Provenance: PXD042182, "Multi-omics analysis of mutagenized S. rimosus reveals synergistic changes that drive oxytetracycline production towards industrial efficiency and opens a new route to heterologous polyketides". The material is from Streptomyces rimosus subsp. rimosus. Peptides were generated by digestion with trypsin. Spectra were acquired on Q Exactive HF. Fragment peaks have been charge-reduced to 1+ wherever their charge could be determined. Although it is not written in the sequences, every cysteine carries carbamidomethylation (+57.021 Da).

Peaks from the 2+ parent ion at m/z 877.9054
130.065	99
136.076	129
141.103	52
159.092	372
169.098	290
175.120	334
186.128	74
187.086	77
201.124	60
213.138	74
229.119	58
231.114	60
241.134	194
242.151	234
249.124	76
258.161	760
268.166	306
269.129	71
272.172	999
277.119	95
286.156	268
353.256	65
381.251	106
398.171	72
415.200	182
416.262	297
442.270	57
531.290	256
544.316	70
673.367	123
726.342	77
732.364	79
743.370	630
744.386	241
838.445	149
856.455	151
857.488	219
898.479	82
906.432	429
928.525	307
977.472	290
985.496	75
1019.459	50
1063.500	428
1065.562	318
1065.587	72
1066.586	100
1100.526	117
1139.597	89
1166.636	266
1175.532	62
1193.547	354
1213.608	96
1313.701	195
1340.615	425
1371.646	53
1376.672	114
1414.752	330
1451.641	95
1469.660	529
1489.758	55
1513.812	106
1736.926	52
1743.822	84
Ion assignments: 136.076 -> Imm-Y; 159.092 -> Imm-W; 175.120 -> y1; 201.124 -> int VE-28; 229.119 -> int VE; 242.151 -> int LQ; 249.124 -> int EF-28; 258.161 -> a2; 277.119 -> int EF; 286.156 -> b2; 415.200 -> b3; 416.262 -> y3; 531.290 -> y4; 726.342 -> y6-17; 743.370 -> y6; 906.432 -> y7; 977.472 -> y8; 1175.532 -> y10-18; 1193.547 -> y10; 1340.615 -> y11; 1451.641 -> y12-18; 1469.660 -> y12
Suggested sequence: WVEFESAYPDDLQR
Est. probability: 0.99
Formula: C80H111N19O26; Theoretical neutral mass: 1753.7948 Da; Error: +0.8 ppm; Bonds covered: 9 of 13; Species: Streptomyces rimosus